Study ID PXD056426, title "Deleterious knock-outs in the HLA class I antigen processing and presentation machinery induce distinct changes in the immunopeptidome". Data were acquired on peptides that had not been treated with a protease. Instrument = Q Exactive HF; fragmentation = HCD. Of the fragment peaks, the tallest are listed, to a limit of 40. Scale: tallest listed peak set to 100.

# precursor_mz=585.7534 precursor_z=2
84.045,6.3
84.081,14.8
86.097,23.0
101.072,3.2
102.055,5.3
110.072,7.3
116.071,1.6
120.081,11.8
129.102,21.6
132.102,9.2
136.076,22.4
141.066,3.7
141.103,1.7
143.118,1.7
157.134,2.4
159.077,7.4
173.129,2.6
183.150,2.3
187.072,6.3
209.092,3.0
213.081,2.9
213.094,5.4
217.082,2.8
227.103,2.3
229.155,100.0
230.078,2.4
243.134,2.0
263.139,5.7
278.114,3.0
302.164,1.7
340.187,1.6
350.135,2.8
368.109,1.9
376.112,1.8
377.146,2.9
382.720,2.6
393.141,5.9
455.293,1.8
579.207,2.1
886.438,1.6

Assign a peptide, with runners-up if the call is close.
GEYNDFSEPL
Chance of being right: 99%
Other contenders: none

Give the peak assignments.
y2 (229.155); imm. L/I (86.097); imm. Y (136.076); imm. F (120.081); y1 (132.102); a2 (159.077); imm. E-H2O (84.045); b2 (187.072); internal YND (393.141); imm. E (102.055); internal EP-H2O (209.092); internal YN (278.114); internal NDF (377.146); internal SE (217.082); b3 (350.135); internal ND (230.078); internal EP (227.103); b5 (579.207); y3-H2O (340.187)

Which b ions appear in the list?
b2, b3 and b5.

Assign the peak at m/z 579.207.
m/z 579.207 represents b5, namely the first 5 residues (GEYND), charge 1+.

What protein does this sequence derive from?
Zinc finger CCHC domain-containing protein 12 (ZCCHC12, Q6PEW1), residues 393 to 402.

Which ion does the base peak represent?
For m/z 229.155, the assignment is y2: the last 2 residues (PL), charge 1+.